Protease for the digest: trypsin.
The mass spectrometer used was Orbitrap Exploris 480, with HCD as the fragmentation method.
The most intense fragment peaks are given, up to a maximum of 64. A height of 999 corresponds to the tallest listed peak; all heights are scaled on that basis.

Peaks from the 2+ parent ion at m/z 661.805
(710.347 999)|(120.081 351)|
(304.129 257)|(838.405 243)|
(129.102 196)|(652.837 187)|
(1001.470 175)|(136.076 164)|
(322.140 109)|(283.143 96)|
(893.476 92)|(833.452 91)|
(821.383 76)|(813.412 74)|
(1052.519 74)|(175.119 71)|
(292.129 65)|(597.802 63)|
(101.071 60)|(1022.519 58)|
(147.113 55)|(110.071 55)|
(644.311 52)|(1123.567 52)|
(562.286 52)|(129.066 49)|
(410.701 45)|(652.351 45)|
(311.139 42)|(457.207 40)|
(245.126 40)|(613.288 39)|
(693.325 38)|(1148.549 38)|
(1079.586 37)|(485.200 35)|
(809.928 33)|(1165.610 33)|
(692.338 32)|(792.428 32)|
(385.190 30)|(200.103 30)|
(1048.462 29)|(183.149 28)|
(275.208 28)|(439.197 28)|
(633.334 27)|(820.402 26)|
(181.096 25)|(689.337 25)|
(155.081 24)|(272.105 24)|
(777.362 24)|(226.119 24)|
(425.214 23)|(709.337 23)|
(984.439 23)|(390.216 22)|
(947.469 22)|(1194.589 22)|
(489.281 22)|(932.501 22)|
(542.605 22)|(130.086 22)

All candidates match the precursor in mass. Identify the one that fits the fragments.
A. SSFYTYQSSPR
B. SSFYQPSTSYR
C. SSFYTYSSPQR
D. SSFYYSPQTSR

Answer: B

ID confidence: confident, 99%
Annotation: 101.071 (Q immonium); 120.081 (F immonium); 136.076 (Y immonium); 175.119 (y(1)); 226.119 (internal-QP); 283.143 (internal-FY-28); 292.129 (internal-YQ); 304.129 (b(3)-18); 311.139 (internal-FY); 322.140 (b(3)); 410.701 (y(7)-18^2); 425.214 (y(3)); 439.197 (internal-FYQ); 457.207 (a(4)); 485.200 (b(4)); 613.288 (y(5)); 692.338 (y(6)-18); 693.325 (y(6)-17); 710.347 (y(6)); 820.402 (y(7)-18); 821.383 (y(7)-17); 838.405 (y(7)); 984.439 (y(8)-17); 1001.470 (y(8))